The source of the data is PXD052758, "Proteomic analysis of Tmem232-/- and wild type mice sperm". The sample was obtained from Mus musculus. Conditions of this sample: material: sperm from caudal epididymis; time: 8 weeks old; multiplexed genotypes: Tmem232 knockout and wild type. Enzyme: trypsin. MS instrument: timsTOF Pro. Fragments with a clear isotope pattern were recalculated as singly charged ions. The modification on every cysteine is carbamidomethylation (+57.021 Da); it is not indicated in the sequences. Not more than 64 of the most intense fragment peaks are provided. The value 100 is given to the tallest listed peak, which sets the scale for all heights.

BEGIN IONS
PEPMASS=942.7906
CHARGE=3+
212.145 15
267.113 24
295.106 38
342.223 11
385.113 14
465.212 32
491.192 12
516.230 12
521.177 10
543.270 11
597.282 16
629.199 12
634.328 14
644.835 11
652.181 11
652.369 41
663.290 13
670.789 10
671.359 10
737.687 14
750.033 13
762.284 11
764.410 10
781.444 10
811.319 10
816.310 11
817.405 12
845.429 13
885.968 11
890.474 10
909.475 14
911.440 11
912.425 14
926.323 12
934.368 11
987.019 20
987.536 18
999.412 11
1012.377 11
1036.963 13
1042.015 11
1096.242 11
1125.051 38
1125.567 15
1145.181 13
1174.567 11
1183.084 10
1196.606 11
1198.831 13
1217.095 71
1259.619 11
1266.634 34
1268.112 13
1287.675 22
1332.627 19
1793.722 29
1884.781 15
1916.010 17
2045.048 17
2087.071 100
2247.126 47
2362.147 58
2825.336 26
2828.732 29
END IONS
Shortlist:
1. YMVADCGGGTVDLTVHQLEQPHGTLK, 90%
Calculated mass: 2825.3476 Da
Share of listed intensity explained: 43%
Bond coverage: 11 of 25
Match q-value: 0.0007
Neutral mass: 2825.350 Da
Order not fixed by the main ion series: Y1-M2, V11-V15, H16-L18, E19-Q20, P21-K26
Interpreted peaks:
- y6, 652.369
- y8, 909.475
- y11, 1287.675
- y17, 1916.010
- y18(2+), 987.019
- y20, 2087.071
- y21, 2247.126
- y22, 2362.147
- y23(2+), 1217.095
- y24(2+), 1266.634
- b2, 295.106
- b4, 465.212
- b10, 1012.377
- a2, 267.113